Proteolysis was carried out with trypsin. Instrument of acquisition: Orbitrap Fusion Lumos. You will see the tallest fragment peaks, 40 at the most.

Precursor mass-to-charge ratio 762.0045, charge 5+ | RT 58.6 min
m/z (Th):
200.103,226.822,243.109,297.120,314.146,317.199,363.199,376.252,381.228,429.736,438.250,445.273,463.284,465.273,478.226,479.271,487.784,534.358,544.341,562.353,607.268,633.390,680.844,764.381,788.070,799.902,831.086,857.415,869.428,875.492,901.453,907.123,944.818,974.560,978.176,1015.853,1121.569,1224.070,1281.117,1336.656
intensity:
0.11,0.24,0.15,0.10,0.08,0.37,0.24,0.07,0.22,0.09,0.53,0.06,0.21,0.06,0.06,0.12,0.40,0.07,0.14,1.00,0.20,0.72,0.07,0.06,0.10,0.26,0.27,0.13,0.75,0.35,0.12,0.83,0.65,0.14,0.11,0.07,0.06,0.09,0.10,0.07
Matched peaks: 562.353: b3, 633.390: b4, 875.492: b6, 831.086: y17^3, 799.902: y12^2, 363.199: y3, 463.284: b2, 607.268: y5, 243.109: internal QN, 974.560: b7, 544.341: b3-18, 857.415: y13^2, 200.103: internal AQ, 788.070: y16^3, 314.146: internal AQN, 534.358: a3, 376.252: b1, 478.226: y4, 445.273: b2-18, 764.381: y11^2
Shortlist:
#1 [+304.2071]-ASVAQNVILNETK[+304.2071]DDATGNK[+304.2071]TDEDSTR as its M+1 isotope, 45%
#2 [+304.2071]-ASVAQNVILN[+0.9840]ETK[+304.2071]DDATGNK[+304.2071]TDEDSTR, 40%
Organism: Bdellovibrio bacteriovorus